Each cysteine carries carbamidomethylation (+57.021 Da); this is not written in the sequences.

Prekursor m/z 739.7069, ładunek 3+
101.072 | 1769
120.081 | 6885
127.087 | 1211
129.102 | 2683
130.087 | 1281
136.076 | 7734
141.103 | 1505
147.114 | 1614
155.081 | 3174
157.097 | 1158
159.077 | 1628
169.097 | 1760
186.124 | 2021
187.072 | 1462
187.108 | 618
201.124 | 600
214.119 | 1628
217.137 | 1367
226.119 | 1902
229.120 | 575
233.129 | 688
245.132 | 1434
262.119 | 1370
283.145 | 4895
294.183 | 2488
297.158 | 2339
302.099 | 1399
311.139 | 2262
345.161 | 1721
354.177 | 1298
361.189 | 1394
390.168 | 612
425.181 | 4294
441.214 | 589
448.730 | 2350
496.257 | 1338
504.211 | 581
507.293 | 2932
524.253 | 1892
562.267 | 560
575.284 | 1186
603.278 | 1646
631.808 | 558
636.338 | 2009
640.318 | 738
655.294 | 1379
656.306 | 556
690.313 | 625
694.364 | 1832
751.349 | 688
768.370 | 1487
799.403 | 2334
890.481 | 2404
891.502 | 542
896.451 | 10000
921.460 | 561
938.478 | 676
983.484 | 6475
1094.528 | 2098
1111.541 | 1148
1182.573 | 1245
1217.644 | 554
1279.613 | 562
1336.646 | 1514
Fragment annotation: 147.114 y1, 294.183 y2, 507.293 y5, 636.338 y6, 799.403 y7, 896.451 y8, 448.730 y8++, 983.484 y9, 1111.541 y10, 1182.573 y11, 1279.613 y12, 640.318 y12++, 1336.646 y13, 311.139 b2, 425.181 b3, 524.253 b4, 655.294 b5, 768.370 b6, 938.478 b8, 129.102 y1-H2O, 130.087 y1-NH3, 1094.528 y10-NH3, 631.808 y12-NH3++, 751.349 b6-NH3, 921.460 b8-NH3, 283.145 a2, 496.257 a4, 127.087 internal GP-CO, 141.103 internal PA-CO, 155.081 internal GP, 157.097 internal GV, 159.077 internal EG-CO, 169.097 internal PA, 186.124 internal NV-CO, 187.072 internal EG, 214.119 internal NV, 217.137 internal MI-CO, 226.119 internal GPA, 245.132 internal MI, 262.119 internal FN, 297.158 internal PAQ, 345.161 internal NVM, 354.177 internal GPAQ, 361.189 internal FNV, 390.168 internal PYE, 504.211 internal PYEGG, 603.278 internal PYEGGV, 101.072 immonium Q, 120.081 immonium F, 136.076 immonium Y
Putative IDs:
1. YFNVMILGPAQSPYEGGVFK - almost certain
Mods: none
Molecular formula: C105H153N23O28S
Theoretical neutral mass: 2216.0976 Da
Error: +0.6 ppm
Share of listed intensity explained: 90%
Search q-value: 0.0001
Precursor neutral mass: 2216.099 Da

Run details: The proteins were cleaved with trypsin. Acquisition instrument: Q Exactive.